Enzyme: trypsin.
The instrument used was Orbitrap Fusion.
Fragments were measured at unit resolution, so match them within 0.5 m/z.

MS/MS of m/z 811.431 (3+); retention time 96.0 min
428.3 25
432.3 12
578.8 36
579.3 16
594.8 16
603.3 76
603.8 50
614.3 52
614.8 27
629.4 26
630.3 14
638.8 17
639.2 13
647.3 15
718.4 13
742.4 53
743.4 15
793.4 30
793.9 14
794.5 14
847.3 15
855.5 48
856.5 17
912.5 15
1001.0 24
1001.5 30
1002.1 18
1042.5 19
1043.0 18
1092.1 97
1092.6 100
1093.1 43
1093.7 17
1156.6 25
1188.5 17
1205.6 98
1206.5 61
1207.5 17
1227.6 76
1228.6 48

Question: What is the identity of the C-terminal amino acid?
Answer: Arginine (R).

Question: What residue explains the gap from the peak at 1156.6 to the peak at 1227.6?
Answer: Observed difference: 71.0. Matching residue: alanine (A). Residue mass: 71.0.

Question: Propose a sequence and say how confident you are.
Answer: [TMTpro]-PGGLLLGDEAPNFEANTTVGR - 99%

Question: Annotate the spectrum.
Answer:
432.3,y(4)
647.3,y(6)
718.4,y(7)
847.3,y(8)
1205.6,y(11)
603.3,y(11) 2+
638.8,y(12) 2+
629.4,b(4)
742.4,b(5)
855.5,b(6)
428.3,b(6) 2+
912.5,b(7)
1156.6,b(9)
578.8,b(9) 2+
1227.6,b(10)
614.3,b(10) 2+
793.4,b(13) 2+
1001.0,b(17) 2+
1188.5,y(11)-NH3
1042.5,b(18)-H2O 2+
1092.1,b(19)-H2O 2+
594.8,y(11)-NH3 2+ or y(11)-H2O 2+
743.4,b(5) iso1
856.5,b(6) iso1
1206.5,y(11) iso1
1228.6,b(10) iso1

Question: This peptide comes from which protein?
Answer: Peroxiredoxin-6 (PRDX6, F7F6H0), residues 2 to 22.